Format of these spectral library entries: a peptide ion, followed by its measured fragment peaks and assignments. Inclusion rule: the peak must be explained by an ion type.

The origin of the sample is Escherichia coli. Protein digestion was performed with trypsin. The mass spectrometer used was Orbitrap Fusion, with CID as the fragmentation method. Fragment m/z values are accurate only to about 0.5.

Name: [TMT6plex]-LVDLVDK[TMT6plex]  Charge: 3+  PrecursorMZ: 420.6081
295.6 11 y3++
376.3 18 y1+
377.3 6 y1+ M+1
385.3 100 b5++
409.8 4 y5++
443.1 14 b6++
473.3 3 y2-H2O+
491.4 91 y2+
557.3 5 b3+
590.4 3 y3+
670.4 46 b4+
671.6 15 b4+ M+1
769.5 3 b5+
Confidence: 0.95

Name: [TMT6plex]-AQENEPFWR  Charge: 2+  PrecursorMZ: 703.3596
301.2 7 b1+
429.3 7 b2+
530.4 5 a3+
558.2 17 b3+
588.3 12 y4-NH3+
605.3 92 y4+
606.2 13 y4+ M+1
672.3 18 b4+
673.2 10 b4+ M+1
694.3 34 precursor-H2O++
734.3 5 y5+
801.4 100 b5+
848.4 22 y6+
977.4 13 y7+
1017.5 5 a7+
1028.5 5 b7-NH3+
1045.5 35 b7+
1046.6 6 b7+ M+1
1105.5 15 y8+
1203.6 8 a8+
1231.6 17 b8+
Confidence: 0.99

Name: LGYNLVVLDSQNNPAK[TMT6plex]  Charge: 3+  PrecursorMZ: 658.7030
272.8 18 y3++
376.3 19 y1+
447.4 14 y2+
494.5 16 b9++ or y7++
544.3 70 y3+
545.3 25 y3+ M+1
552.0 75 y8++
608.6 100 y9++
641.3 14 y4-NH3+
715.8 15 b13++
742.4 11 b7-NH3+
743.5 5 b7-NH3+ M+1
754.4 6 y5-H2O+
763.9 5 y12++
872.5 34 b8+
987.6 9 y7+ or b9+
Confidence: 0.99

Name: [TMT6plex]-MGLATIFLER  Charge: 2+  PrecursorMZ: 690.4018
333.2 9 a1+
361.2 22 b1+
418.1 11 b2+
503.3 14 a3+
531.3 26 b3+
547.2 10 y4-NH3+
564.4 11 y4+
574.4 6 a4+
659.4 8 y5-H2O+
677.3 11 y5+
681.4 41 precursor-H2O++
685.4 6 b5-H2O+
703.4 29 b5+
778.4 23 y6+
788.5 6 a6+
816.5 63 b6+
817.5 9 b6+ M+1
849.4 40 y7+
962.5 14 y8+
963.4 59 b7+
1019.5 100 y9+
1020.5 16 y9+ M+1
1076.6 39 b8+
1177.7 7 a9+
1205.6 65 b9+
Confidence: 0.99